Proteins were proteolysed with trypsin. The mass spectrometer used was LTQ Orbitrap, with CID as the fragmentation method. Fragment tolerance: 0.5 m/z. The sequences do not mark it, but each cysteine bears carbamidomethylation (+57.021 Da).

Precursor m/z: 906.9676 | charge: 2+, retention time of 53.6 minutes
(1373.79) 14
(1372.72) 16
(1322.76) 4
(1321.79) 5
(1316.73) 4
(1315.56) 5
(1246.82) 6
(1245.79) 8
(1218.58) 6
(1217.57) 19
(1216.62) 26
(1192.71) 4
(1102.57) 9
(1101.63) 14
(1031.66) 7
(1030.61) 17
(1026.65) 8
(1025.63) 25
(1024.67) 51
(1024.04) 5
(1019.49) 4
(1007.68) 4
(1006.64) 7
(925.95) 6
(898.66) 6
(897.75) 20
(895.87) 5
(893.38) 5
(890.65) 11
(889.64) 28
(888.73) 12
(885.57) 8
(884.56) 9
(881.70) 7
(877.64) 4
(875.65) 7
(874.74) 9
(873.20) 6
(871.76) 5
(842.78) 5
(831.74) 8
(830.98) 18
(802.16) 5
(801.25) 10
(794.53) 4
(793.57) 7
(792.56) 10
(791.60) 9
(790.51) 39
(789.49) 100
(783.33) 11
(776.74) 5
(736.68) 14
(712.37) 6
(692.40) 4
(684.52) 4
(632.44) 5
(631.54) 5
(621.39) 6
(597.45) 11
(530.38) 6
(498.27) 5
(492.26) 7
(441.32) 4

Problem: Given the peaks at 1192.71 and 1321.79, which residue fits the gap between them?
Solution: Taking the difference yields 129.08, in agreement with glutamate (E), residue mass 129.04.

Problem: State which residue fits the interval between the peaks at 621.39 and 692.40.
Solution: gap=71.01; residue=alanine (A); residue mass=71.04

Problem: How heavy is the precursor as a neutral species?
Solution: 1811.921 Da, which is the difference m/z − 1.00728 multiplied by 2.

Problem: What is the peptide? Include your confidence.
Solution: VLEVGVDAQLPAEEESK - 99%

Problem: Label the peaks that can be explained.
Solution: 441.32 [b4], 492.26 [y4], 498.27 [b5], 597.45 [b6], 621.39 [y5], 684.52 [a7], 692.40 [y6], 712.37 [b7], 736.68 [y14^2], 789.49 [y7], 790.51 [y7 iso1], 801.25 [y15^2], 884.56 [y8-18], 1006.64 [b10-18], 1024.67 [b10], 1025.63 [b10 iso1], 1030.61 [y9], 1031.66 [y9 iso1], 1101.63 [y10], 1102.57 [y10 iso1], 1192.71 [b12], 1216.62 [y11], 1217.57 [y11 iso1], 1321.79 [b13], 1322.76 [b13 iso1], 1372.72 [y13], 1373.79 [y13 iso1]